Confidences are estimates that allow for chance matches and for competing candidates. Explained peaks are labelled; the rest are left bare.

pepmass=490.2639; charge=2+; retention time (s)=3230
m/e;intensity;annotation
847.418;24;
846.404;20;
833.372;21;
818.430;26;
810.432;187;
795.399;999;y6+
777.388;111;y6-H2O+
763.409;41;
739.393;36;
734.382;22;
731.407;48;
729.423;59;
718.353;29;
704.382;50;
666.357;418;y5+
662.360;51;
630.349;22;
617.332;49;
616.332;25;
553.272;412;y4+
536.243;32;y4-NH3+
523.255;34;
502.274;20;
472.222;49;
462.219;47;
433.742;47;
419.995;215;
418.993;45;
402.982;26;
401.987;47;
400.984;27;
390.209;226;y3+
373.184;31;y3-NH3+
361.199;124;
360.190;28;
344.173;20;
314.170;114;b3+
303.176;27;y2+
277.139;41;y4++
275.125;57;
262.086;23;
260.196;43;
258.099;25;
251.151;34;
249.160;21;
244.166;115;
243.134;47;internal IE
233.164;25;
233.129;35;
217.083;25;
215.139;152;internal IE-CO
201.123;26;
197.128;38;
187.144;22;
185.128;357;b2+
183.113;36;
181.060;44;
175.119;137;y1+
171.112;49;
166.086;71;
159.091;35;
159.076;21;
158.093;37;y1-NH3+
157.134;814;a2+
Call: AIELYSQR, probability 99%
Mods: none; Share of listed intensity explained: 64%; Bonds covered: 6 of 7; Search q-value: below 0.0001; Organism: Aquifex aeolicus; Observed mass: 978.513 Da; Order taken from the database: A1-I2

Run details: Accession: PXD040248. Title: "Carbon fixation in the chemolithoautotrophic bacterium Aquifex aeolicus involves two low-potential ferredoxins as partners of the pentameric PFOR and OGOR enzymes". The material is from Aquifex aeolicus. Conditions of this sample: strain: VF5; material: cells; medium: SME mineral medium with thiosulfate under H2/CO2; time: late exponential phase; extract: total protein extract (5% SDS), S-Trap digestion. Protease for the digest: trypsin. Which instrument and fragmentation? Q Exactive and HCD.